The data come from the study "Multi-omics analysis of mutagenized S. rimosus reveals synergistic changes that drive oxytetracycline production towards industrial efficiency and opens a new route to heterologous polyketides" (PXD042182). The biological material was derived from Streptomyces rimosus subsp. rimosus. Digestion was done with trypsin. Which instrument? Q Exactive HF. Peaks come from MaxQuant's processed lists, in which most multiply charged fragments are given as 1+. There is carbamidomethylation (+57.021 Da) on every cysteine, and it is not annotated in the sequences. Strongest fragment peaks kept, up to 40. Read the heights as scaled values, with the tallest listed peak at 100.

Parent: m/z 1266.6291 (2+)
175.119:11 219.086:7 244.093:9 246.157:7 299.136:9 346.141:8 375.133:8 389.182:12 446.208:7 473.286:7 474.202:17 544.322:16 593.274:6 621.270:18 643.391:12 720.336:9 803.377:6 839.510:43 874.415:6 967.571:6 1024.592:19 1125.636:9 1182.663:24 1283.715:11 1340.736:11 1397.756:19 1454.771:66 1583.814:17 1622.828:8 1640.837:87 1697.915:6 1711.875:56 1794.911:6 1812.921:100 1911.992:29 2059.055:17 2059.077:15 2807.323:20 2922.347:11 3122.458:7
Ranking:
* GADMVFVTAGEGGGTGTGGAPVVANIAR (0.99)
Formula: C107H174N32O37S | Matched intensity: 89% | From protein: Cell division protein FtsZ (ftsZ, A0ABY3Z883) | Residues: 92-119 | Species: Streptomyces rimosus | Precursor neutral mass: 2531.244 Da
Labelled peaks: 175.119: y1, 246.157: y2, 473.286: y4, 544.322: y5, 643.391: y6, 839.510: y8, 967.571: y10, 1024.592: y11, 1125.636: y12, 1182.663: y13, 1283.715: y14, 1340.736: y15, 1397.756: y16, 1454.771: y17, 1583.814: y18, 1640.837: y19, 1711.875: y20, 1812.921: y21, 1911.992: y22, 2059.055: y23, 244.093: b3, 375.133: b4, 474.202: b5, 621.270: b6, 720.336: b7, 1622.828: y19-H2O, 1794.911: y21-H2O, 803.377: b8-H2O, 874.415: b9-H2O, 446.208: a5, 593.274: a6, 346.141: internal DMV